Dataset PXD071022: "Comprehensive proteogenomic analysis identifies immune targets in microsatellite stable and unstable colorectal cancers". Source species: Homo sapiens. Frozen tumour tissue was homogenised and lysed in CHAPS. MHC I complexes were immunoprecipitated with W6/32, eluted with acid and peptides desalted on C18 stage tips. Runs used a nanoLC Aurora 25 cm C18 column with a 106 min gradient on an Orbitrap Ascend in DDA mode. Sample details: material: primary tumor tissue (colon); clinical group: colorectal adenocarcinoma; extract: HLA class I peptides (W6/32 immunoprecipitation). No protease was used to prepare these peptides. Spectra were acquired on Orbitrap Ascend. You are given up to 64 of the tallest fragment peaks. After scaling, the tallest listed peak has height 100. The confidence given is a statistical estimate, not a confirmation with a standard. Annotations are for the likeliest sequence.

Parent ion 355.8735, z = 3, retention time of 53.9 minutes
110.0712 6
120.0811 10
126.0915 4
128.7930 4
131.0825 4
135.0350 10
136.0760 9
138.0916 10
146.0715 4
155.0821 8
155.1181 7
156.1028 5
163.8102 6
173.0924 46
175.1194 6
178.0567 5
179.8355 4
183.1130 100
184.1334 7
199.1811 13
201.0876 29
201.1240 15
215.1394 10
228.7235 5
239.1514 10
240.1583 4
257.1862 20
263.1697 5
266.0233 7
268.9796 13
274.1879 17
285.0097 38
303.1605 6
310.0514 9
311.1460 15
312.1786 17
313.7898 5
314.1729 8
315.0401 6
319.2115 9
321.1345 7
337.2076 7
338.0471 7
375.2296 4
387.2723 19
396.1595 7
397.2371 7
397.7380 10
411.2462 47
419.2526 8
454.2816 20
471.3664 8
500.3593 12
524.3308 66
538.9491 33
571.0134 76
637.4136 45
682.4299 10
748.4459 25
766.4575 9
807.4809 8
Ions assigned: 312.1786: y2 +RH; 411.2462: y3 +V; 524.3308: y4 +L; 637.4136: y5 +L; 319.2115: y5^2; 766.4575: y6 +E; 419.2526: y7^2 +A; 748.4459: y6-H2O; 201.1240: a2; 314.1729: internal AEL; 110.0712: immonium H
Best match: EVAELLVRH [confident]
Modifications: none | Elemental formula: C47H80N14O14 | Calculated monoisotopic mass: 1064.5978 Da | Mass error: +0.8 ppm | Backbone bonds with an ion: 6 of 8 | Protein: Poly [ADP-ribose] polymerase tankyrase-1 (TNKS, O95271) | Protein positions: 731-739 | Protein's organism: Homo sapiens | Precursor neutral mass: 1064.599 Da | Residues the ladder does not order: E1-V2, R8-H9